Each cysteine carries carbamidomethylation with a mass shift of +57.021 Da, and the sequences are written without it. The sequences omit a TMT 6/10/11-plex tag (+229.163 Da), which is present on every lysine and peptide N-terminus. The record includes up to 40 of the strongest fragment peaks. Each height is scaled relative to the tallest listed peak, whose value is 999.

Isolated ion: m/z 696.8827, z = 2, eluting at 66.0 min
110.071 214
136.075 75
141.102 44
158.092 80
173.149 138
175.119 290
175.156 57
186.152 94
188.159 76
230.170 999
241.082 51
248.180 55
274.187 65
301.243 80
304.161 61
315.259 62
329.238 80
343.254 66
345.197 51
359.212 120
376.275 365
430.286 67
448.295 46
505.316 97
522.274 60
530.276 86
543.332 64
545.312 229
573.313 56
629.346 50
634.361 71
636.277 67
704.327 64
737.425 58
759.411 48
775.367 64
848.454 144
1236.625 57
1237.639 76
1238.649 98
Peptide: VTN[+0.9840]VDEEK
Confidence in the match: firm
Modifications: deamidation on N3
Molecular formula: C54[13C]8H103N11[15N]2O22
Calculated mass: 1391.7550 Da
Precursor mass error: -3.0 ppm
Share of listed intensity explained: 47%
Backbone bonds with an ion: 6 of 7
From protein: Protein RRP5 homolog (PDCD11, Q14690)
Species: Homo sapiens
Observed mass: 1391.751 Da
Order taken from the database: V4-D5
Fragment ions: 230.17: intact tag, 301.24: a1, 329.24: b1, 376.28: y1, 430.29: b2, 505.32: y2, 545.31: b3, 634.36: y3, 759.41: b5, 848.45: y5

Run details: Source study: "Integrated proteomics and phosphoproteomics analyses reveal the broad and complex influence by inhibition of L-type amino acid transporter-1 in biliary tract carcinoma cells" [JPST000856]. The origin of the sample is Homo sapiens. Sample details: strain: KKU-055; material: biliary tract cancer cells; extract: whole proteome. Digestion of the proteins employed trypsin. The instrument in this experiment was Q Exactive.